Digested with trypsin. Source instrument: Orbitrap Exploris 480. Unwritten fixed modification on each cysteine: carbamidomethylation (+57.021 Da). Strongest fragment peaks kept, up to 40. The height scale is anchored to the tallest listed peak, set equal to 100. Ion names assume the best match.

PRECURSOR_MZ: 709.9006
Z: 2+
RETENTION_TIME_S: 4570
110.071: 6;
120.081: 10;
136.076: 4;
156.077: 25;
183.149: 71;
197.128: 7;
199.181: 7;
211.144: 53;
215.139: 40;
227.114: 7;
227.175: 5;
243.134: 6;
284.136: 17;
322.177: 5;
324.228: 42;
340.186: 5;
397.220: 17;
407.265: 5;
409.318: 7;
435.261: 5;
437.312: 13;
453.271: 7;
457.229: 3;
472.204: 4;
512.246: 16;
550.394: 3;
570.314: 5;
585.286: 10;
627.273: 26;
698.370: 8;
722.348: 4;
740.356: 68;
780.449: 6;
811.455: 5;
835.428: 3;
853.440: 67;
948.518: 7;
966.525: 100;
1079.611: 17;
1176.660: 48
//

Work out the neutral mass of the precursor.
1417.787 Da; that is (m/z − 1.00728) times 2.

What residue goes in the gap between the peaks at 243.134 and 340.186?
The match is proline (P): gap 97.052, residue mass 97.053.

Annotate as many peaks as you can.
156.077: y(1) +H, 227.114: y(2) +A, 284.136: y(3) +G, 397.220: y(4) +L, 512.246: y(5) +D, 627.273: y(6) +D, 740.356: y(7) +L, 853.440: y(8) +I, 966.525: y(9) +L, 1079.611: y(10) +I, 1176.660: y(11) +P, 243.134: b(2) +EI, 340.186: b(3) +P, 453.271: b(4) +I, 722.348: y(7)-H2O, 835.428: y(8)-H2O, 948.518: y(9)-H2O, 322.177: b(3)-H2O, 435.261: b(4)-H2O, 215.139: a(2), 183.149: internal-IP-CO, 199.181: internal-IL-CO, 211.144: internal-IP, 227.175: internal-IL, 324.228: internal-IPI, 437.312: internal-IPIL, 457.229: internal-ILDD, 550.394: internal-PILIL, 110.071: imm(H)

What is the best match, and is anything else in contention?
  EIPILILDDLGAH, 0.99

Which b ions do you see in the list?
b2, b3 and b4.

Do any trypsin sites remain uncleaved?
None.

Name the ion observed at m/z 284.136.
m/z 284.136: y(3), the last 3 residues (GAH), charge 1+.

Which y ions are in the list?
y1, y2, y3, y4, y5, y6, y7, y8, y9, y10 and y11.